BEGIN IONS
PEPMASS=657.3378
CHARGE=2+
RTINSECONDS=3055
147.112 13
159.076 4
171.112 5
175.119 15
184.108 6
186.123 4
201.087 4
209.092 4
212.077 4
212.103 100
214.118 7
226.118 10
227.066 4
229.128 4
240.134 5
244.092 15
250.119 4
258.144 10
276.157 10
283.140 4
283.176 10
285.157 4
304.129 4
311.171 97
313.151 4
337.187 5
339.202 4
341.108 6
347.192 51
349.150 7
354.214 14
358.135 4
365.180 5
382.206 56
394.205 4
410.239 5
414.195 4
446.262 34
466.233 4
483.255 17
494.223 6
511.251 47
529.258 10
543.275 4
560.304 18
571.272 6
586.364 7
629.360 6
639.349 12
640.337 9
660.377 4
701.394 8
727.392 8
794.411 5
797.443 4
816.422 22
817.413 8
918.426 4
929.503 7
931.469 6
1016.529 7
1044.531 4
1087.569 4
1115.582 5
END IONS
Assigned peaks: {"y1": 175.119, "b2-H2O": 209.092, "y5": 586.364, "y6": 701.394, "y7": 816.422, "y8": 929.503, "y9": 1016.529, "y10": 1087.569}
Rank 1: EPASIDDQAVIR, 90%
Molecular formula: C55H92N16O21
Calculated monoisotopic mass: 1312.6623 Da
Explained intensity: 9%
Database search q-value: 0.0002
Precursor neutral mass: 1312.661 Da
Residues the ladder does not order: E1-P2, Q8-I11

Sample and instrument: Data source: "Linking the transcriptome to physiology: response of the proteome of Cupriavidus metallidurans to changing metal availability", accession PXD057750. Sample: Cupriavidus metallidurans CH34. Sample conditions: medium: Tris-buffered mineral salt medium with sodium gluconate. Proteins were subjected to digestion with trypsin. Spectra were recorded on Orbitrap Exploris 480 using HCD fragmentation.